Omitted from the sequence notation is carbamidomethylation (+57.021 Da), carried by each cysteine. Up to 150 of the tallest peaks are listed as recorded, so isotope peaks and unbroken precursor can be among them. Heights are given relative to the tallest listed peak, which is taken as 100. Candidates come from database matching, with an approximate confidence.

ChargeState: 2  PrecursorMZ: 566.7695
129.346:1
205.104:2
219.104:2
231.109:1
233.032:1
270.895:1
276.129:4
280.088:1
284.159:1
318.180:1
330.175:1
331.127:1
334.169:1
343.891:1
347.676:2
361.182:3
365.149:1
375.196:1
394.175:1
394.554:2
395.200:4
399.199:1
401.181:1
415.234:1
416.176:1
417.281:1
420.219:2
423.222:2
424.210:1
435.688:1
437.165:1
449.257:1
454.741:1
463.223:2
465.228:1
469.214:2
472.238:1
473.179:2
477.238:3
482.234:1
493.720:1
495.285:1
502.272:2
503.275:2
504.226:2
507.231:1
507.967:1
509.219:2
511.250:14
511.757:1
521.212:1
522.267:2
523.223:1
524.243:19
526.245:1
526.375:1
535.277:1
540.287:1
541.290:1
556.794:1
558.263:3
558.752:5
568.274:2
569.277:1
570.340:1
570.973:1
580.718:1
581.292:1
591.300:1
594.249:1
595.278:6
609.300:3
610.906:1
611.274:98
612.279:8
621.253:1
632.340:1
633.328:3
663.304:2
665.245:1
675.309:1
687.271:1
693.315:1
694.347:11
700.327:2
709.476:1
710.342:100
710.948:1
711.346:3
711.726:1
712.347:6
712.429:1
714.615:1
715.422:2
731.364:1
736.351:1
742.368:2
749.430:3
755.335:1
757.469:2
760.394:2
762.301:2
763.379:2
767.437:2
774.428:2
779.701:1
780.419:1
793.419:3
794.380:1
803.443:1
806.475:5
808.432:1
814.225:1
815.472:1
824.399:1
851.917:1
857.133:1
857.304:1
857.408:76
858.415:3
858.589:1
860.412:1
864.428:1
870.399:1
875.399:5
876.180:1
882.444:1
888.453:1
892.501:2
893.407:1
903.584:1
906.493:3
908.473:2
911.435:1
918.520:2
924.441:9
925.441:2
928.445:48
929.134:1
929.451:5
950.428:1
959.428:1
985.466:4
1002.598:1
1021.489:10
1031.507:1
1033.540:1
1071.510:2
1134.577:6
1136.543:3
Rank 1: GFAFVSYADR [very strong, 99%]
Chemical formula: C53H73N13O15
Mass error: -9.2 ppm
Intensity explained: 62%
Residues whose order the peaks leave open: G1-F2, A8-R10
Peak labels: y3 (361.182), y4 (524.243), y5 (611.274), y6 (710.342), y7 (857.408), y8 (928.445), b3 (276.129), b5 (522.267), b6 (609.300), y5-NH3 (594.249), y6-NH3 (693.315), precursor-NH3++ (558.263), int. AFV (318.180), int. SYAD (437.165), y5 M+1 (612.279), y6 M+1 (711.346), y7 M+1 (858.415), y8 M+1 (929.451)

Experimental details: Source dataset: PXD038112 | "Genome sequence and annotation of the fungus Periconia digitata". The sample derives from Periconia digitata. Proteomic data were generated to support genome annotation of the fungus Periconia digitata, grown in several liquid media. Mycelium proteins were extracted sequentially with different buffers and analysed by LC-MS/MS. The sample: strain: Y3 (CNCM I-4278); material: mycelium. The peptides result from digestion with trypsin. Run on timsTOF Pro.